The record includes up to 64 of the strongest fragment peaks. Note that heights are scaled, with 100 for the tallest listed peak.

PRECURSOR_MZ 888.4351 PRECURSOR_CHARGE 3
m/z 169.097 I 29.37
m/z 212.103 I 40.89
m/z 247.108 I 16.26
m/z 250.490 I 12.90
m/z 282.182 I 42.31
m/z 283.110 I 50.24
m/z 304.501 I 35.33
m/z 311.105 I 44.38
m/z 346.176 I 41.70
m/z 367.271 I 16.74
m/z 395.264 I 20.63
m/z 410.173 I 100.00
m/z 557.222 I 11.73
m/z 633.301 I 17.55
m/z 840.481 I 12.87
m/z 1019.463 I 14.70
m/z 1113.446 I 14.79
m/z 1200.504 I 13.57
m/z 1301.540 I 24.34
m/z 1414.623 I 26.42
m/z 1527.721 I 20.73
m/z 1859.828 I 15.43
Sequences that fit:
1. M(+15.99)YVPALIFGQLLTSSNYDDDEKK (very likely, 90%)
Monoisotopic mass: 2662.2836 Da
Precursor mass error: -0.1 ppm
Intensity explained: 69%
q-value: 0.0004
Species: Homo sapiens
Neutral mass: 2662.283 Da
Marked peaks: 1200.504 is y(10)+, 1301.540 is y(11)+, 1414.623 is y(12)+, 1527.721 is y(13)+, 311.105 is b(2)+, 410.173 is b(3)+, 247.108 is b(2)-CH4SO+, 346.176 is b(3)-CH4SO+, 283.110 is a(2)+, 169.097 is int PA, 282.182 is int PAL, 395.264 is int PALI

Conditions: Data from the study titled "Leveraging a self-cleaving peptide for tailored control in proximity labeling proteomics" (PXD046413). This sample is of Homo sapiens origin. Digestion: trypsin. These spectra were measured on Q Exactive HF. Processing: isotope clusters collapsed and converted to charge 1; other peaks left as measured.